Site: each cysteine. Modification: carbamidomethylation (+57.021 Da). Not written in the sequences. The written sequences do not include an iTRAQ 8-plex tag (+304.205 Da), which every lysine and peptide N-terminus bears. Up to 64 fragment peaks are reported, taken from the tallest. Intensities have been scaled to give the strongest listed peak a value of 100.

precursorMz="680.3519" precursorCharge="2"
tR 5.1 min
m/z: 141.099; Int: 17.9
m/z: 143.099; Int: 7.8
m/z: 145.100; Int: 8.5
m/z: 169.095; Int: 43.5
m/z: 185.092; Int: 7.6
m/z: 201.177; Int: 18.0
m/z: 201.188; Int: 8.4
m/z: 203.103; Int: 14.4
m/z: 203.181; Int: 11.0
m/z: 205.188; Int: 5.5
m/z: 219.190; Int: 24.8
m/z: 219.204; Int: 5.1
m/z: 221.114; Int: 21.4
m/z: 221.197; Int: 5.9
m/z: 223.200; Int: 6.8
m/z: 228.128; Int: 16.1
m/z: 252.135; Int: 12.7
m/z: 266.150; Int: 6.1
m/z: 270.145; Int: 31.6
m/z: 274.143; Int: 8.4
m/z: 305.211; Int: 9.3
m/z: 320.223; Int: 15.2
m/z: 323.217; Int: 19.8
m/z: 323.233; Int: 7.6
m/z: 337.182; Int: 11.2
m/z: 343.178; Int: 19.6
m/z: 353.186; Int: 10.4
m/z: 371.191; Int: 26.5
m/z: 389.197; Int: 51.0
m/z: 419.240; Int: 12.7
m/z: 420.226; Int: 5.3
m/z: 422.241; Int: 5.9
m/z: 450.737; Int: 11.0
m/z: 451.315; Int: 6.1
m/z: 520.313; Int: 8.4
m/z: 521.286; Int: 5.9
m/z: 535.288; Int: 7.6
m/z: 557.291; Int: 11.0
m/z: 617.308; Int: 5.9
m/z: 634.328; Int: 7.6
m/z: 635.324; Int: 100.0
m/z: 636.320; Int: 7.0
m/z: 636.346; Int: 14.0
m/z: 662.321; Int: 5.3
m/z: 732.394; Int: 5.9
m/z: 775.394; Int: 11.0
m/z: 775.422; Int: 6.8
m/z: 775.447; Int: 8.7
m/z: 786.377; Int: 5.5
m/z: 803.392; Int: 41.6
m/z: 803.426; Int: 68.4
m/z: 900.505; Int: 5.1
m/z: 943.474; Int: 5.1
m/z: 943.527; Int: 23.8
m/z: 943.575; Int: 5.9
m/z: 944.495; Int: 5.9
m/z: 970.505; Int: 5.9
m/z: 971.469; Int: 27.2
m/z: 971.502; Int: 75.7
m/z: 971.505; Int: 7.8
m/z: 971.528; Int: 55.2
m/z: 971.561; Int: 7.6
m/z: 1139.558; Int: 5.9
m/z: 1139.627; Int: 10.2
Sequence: NTDPAPAPATT (prob. 0.98)
Intensity explained: 38%; Cleavages seen: 6 of 10; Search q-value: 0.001; Order not fixed by the main ion series: N1-T2, P6-A7, P8-A9
Ion assignments: b3 635.324, b5 803.426, y4 389.197, internal PAT 270.145, y4-H2O 371.191, y2 221.114, y2-H2O 203.103, internal PAT-H2O 252.135, y6 557.291, tag ion 305.211, y3-H2O 274.143, b2 520.313, b7 971.505, a5 775.422, internal PAP 266.150, b3-H2O 617.308, b4 732.394

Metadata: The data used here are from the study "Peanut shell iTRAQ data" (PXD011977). organism=Arachis hypogaea. Recorded for this sample: run type: fraction series; material: shell; extract: high-pH reversed-phase peptide fraction; itraq channels: mixed treatment conditions. The digest was prepared with trypsin. The measurements were made on TripleTOF 5600.